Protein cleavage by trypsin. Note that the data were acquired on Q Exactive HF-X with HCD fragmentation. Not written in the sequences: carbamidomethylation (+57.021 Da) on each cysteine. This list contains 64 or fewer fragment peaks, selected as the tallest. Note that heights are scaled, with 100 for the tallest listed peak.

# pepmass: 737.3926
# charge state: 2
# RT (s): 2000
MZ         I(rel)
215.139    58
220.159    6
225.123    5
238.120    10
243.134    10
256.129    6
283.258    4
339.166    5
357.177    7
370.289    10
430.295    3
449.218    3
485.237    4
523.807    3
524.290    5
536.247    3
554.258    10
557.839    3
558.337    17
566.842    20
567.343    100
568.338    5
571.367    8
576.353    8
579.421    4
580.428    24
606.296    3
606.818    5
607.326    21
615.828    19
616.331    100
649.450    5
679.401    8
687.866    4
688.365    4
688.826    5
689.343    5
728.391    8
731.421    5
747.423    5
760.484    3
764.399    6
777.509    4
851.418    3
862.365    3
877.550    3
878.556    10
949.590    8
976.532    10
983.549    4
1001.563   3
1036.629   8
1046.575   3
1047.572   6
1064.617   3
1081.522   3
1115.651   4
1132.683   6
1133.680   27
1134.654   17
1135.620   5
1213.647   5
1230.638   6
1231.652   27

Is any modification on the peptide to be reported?
Modified: yes (phosphorylation on S8, a SILAC label on K12 and a SILAC label on K13).

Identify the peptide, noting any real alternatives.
{"EIPSATQS[Phospho]PISK[Label:2H(4)]K[Label:2H(4)]": "confident"}

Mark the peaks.
- 215.139: a2
- 220.159: int(SK[Label:2H(4)])
- 225.123: b2-H2O
- 238.120: int(PSA-H2O)
- 243.134: b2
- 256.129: int(PSA)
- 283.258: y2
- 357.177: int(PSAT)
- 370.289: y3
- 430.295: int(PISK[Label:2H(4)])
- 485.237: int(PSATQ)
- 524.290: y9^2
- 567.343: y11-H3PO4^2
- 580.428: y5
- 607.326: y11-H2O^2
- 616.331: y11^2
- 649.450: y6-H3PO4
- 728.391: prec-H2O^2
- 747.423: y6
- 777.509: y7-H3PO4
- 878.556: y8-H3PO4
- 949.590: y9-H3PO4
- 976.532: y8
- 1036.629: y10-H3PO4
- 1047.572: y9
- 1133.680: y11-H3PO4
- 1213.647: y11-H2O
- 1231.652: y11

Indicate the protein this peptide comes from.
Myb-binding protein 1A (MYBBP1A, Q9BQG0), residues 1156 to 1168.